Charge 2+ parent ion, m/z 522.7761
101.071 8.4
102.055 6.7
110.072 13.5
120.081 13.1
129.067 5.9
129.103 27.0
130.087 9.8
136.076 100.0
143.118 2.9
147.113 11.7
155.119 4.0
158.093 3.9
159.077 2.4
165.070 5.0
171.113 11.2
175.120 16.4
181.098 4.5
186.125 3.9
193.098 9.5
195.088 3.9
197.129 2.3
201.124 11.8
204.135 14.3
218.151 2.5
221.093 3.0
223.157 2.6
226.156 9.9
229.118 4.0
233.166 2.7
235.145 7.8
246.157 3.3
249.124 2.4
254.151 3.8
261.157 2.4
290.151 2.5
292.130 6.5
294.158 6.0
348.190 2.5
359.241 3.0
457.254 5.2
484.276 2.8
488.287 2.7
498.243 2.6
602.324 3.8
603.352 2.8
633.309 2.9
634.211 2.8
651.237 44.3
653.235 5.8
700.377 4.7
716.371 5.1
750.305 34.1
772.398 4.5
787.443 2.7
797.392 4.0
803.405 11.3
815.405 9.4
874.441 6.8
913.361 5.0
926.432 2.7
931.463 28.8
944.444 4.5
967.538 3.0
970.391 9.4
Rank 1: IGASNNEIAR (high)
Modified residues: none; Chemical formula: C42H73N15O16; Theoretical neutral mass: 1043.5360 Da; Residues the ladder does not order: none
Peak labels: y9+ 931.463, y1+ 175.120, y7+ 803.405, b2+ 171.113, y8+ 874.441, imm E 102.055, y6+ 716.371, y1-NH3+ 158.093, y5+ 602.324, y2+ 246.157, y3+ 359.241, a2+ 143.118, y4+ 488.287

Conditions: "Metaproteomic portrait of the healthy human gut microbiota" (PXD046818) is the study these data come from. Conditions of this sample: organism: human gut metagenome; material: feces; clinical group: healthy. Digested with trypsin. Instrument: orbitrap, HCD.